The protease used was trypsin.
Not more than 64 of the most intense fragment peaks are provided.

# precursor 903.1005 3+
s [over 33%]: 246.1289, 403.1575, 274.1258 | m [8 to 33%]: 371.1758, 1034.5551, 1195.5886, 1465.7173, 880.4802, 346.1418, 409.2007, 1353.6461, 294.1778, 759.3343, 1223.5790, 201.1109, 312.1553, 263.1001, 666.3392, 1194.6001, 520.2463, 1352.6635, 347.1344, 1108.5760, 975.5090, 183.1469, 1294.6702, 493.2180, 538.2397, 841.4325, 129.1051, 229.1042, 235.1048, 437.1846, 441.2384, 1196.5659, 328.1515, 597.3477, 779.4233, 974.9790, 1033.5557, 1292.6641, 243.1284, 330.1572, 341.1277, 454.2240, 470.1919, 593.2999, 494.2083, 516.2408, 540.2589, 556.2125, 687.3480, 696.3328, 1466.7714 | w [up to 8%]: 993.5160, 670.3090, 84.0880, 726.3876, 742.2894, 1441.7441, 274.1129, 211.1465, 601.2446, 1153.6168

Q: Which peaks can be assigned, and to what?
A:
y2: 294.1778
y3: 409.2007
y4: 538.2397
y5: 666.3392
y6: 779.4233
y7: 880.4802
y9: 1108.5760
y10: 1223.5790
y11: 1352.6635
y12: 1465.7173
y16^2+: 974.9790
b2: 274.1258
b3: 403.1575
b4: 516.2408
b6: 759.3343
y4-18: 520.2463
b6-17: 742.2894
a2: 246.1289
int LNEP: 454.2240

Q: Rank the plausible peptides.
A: C[+57.0215]IELNEPIC[+57.0215]ILEDDITLKEDFK
Match confidence: firm
Competing matches: n/a

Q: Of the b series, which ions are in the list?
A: b2, b3, b4 and b6.